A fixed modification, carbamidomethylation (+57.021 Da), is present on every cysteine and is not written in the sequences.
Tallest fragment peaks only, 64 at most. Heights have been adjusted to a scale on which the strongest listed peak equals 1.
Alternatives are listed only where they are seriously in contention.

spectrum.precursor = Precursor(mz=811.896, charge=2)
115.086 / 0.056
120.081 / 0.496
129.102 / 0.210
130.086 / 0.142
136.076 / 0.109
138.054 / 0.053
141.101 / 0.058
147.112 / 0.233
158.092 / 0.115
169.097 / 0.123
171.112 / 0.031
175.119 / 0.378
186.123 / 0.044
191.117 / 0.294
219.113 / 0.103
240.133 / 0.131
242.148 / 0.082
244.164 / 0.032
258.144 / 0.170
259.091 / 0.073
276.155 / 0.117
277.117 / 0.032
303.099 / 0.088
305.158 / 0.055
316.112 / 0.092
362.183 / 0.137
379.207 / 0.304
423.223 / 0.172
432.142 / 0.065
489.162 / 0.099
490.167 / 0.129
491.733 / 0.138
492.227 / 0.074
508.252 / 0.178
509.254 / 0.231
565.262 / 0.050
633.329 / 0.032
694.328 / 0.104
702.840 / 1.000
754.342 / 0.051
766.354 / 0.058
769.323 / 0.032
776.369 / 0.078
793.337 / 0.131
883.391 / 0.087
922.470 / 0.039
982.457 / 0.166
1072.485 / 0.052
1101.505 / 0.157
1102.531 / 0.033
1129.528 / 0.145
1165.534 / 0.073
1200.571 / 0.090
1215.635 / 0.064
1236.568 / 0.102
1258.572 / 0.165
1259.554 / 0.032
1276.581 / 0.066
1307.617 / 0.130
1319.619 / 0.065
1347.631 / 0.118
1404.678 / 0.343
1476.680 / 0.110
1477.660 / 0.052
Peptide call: AFPAANERDEVFEK
Match confidence: 0.99
Molecular formula: C72H107N19O24; Theoretical neutral mass: 1621.7736 Da; Matched intensity: 56%; Bond coverage: 11 of 13; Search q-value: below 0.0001; Species: Mus musculus; Order not fixed by the main ion series: N6-E7, D9-E10
Assigned peaks:
120.081: Imm-F
129.102: y1-H2O+
130.086: y1-NH3+
141.101: int(PA-CO)
147.112: y1+
169.097: int(PA)
191.117: a2+
219.113: b2+
240.133: int(PAA)
258.144: y2-H2O+
276.155: y2+
277.117: int(FE)
423.223: y3+
633.329: y5-H2O+
694.328: y12-NH3++
702.840: y12++
766.354: y6+
776.369: y13++
922.470: y7+
1101.505: b10+
1165.534: y9+
1200.571: b11+
1236.568: y10+
1307.617: y11+
1347.631: b12+
1404.678: y12+
1476.680: b13+

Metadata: The sample was prepared from Mus musculus. Sample conditions: genotype: wild type. Cleaved with trypsin. Spectra were acquired by HCD fragmentation; the instrument was Q Exactive Plus.